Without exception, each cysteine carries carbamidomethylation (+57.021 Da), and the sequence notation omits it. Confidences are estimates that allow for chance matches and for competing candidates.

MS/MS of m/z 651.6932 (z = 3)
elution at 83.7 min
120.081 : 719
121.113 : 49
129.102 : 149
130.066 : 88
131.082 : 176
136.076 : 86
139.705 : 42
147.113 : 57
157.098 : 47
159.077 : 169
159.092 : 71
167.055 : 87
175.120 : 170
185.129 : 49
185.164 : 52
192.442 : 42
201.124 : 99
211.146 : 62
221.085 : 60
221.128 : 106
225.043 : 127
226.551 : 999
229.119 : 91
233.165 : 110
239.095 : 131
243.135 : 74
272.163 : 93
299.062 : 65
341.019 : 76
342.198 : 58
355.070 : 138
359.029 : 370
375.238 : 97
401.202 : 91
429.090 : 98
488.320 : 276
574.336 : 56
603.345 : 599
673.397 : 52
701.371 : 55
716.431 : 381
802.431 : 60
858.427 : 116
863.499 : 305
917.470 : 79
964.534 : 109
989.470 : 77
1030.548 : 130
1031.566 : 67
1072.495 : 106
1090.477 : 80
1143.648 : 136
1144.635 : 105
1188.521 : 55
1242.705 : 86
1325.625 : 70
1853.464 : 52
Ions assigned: 175.120 = y(1) +R, 574.336 = y(5), 673.397 = y(6) +V, 802.431 = y(7) +E, 917.470 = y(8) +D, 1030.548 = y(9) +I, 1143.648 = y(10) +L, 1242.705 = y(11) +V, 157.098 = b(2) +VG, 129.102 = a(2)
Possible identities: {"VGTENPLVLIDEVDKVGR": "90%"}
Mods: none
Elemental formula: C85H145N23O29
Precursor error: -0.0 ppm
Backbone bonds with an ion: 9 of 17
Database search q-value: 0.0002
From protein: Lon protease homolog, mitochondrial (PIM1, S8E9Q2)
Position in protein: 621-638
Neutral mass: 1952.058 Da
Residues the ladder does not order: V1-G2, T3-L7, D14-G17
Looks chimeric with: SALEVKDDMTFLDLTVR, charge 3, m/z 651.67; its peaks: 159.077 = b(2), 272.163 = b(3), 375.238 = y(3), 401.202 = b(4), 488.320 = y(4), 603.345 = y(5), 716.431 = y(6), 858.427 = b(8), 863.499 = y(7)

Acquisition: Biological source: Fomitopsis pinicola. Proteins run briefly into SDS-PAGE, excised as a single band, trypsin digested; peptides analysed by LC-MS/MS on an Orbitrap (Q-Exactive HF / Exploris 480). Proteins were cut into peptides with trypsin. Spectra from Orbitrap Exploris 480.